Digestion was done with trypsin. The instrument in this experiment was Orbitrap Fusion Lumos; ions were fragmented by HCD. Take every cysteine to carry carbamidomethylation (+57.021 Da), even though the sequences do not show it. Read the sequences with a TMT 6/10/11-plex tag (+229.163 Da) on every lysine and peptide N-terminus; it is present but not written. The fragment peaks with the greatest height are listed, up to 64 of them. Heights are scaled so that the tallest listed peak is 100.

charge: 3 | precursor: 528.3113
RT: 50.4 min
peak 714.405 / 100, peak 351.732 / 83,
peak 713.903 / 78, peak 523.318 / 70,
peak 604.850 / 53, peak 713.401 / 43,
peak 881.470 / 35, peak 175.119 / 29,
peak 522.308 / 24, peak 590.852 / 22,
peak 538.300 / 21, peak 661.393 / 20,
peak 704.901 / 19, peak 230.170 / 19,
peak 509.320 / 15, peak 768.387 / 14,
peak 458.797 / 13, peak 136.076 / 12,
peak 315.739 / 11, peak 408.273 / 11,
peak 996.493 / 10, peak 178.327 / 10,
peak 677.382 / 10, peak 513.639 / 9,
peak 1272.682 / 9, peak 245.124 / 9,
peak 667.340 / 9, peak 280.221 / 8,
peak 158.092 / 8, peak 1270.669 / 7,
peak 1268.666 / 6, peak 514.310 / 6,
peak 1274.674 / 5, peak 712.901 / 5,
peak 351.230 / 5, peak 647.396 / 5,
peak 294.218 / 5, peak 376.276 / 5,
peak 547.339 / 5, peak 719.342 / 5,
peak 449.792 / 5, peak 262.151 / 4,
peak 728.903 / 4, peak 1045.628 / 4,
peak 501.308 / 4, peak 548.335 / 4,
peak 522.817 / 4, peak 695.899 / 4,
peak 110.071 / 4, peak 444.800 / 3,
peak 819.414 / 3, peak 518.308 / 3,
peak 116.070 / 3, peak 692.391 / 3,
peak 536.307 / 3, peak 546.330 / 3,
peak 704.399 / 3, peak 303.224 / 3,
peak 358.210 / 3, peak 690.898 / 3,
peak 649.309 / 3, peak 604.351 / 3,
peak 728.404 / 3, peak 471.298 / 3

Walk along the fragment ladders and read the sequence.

Precursor (3+) at m/z 528.3113: neutral mass 1581.912 Da.

y ladder from the C-terminus, baseline water + proton = 19.018:
y1 175.119: +156.101 = R
y2 262.151: +87.032 = S
y4 538.300: +276.149 = possibly L/I + Y
y5 667.340: +129.040 = E
y6 768.387: +101.047 = T
y7 881.470: +113.083 = L/I
y8 996.493: +115.023 = D
Delta mass, final y ion to intact peptide (MH+): 586.43 = K(+229.16) with the terminal +229.16

So far the sequence reads KDLTE(276.149 Da)SR, with masses in place of the unread parts. L = Leu or Ile.

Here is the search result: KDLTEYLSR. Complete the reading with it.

- YL: calculated 276.147, observed 276.149
Total: 1581.913 Da calculated, 1581.912 Da from the precursor.

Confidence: high
Marked peaks:
351.73,b_2^2
523.32,b_5^2
604.85,b_6^2
881.47,y_7
175.12,y_1
522.31,prec-H2O^3
538.30,y_4
661.39,b_7^2
704.90,b_8^2
230.17,tag ion
768.39,y_6
458.80,b_4^2
136.08,imm. Y
408.27,b_3^2
996.49,y_8
245.12,y_2-NH3
667.34,y_5
158.09,y_1-NH3
514.31,b_5-H2O^2
294.22,b_1^2
449.79,b_4-H2O^2
262.15,y_2
1045.63,b_5
695.90,b_8-H2O^2
358.21,y_3-NH3